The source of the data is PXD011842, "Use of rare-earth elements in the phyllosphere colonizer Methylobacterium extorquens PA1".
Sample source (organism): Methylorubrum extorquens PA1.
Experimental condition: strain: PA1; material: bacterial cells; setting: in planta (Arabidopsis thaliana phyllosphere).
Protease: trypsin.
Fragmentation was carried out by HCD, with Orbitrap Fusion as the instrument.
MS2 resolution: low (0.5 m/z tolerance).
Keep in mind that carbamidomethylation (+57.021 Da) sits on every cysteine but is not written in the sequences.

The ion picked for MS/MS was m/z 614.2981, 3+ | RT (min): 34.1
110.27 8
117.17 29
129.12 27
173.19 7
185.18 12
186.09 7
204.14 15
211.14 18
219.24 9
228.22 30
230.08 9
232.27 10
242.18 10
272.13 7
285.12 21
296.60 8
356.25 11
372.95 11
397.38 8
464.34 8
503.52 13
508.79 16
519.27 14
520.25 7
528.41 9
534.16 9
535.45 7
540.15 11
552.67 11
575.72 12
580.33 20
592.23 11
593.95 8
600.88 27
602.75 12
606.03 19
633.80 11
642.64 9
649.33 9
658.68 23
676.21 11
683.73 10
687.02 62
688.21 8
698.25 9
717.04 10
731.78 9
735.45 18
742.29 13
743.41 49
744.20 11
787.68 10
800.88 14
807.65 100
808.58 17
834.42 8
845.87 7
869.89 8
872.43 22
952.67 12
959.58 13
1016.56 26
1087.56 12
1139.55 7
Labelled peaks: y2 = 232.27, y5 = 519.27, y7 = 735.45, y8 = 872.43, y9 = 959.58, y10 = 1016.56, y10++ = 508.79, y11 = 1087.56, y12++ = 600.88, y13++ = 658.68, y14++ = 687.02, y15++ = 743.41, y17++ = 807.65, b2 = 228.22, b3 = 285.12, b4 = 356.25, y11-H2O++ = 535.45, b2-NH3 = 211.14, immonium H = 110.27
Interpretation: VQGAIGDLAGSHTDSAEGR 99%
PTMs: none; Precursor error: +0.7 ppm; Share of listed intensity explained: 49%; Bonds covered: 13 of 18; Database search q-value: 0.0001; Neutral mass: 1839.872 Da; Order not shown by the fragments: V1-Q2, T13-D14, S15-E17, G18-R19